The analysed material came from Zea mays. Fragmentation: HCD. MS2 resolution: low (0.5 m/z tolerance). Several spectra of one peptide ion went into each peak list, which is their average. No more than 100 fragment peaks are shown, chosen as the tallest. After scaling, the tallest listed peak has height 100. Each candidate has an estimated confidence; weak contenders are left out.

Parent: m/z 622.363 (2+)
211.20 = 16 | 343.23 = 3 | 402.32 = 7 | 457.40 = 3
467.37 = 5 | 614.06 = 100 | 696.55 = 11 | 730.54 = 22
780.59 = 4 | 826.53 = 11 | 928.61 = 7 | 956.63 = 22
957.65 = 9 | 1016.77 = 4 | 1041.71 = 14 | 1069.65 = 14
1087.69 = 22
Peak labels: 402.32 [y3-NH3], 467.37 [b4-NH3], 696.55 [b6], 928.61 [a8], 956.63 [b8], 957.65 [b8 iso1], 1041.71 [a9], 1069.65 [b9], 1087.69 [y9]
Suggested sequence: RVVEIVEMLR (prob. 0.90)
Molecular formula: C54H98N16O15S; Theoretical neutral mass: 1242.7118 Da; Order not fixed by the main ion series: V2-V6, E7-M8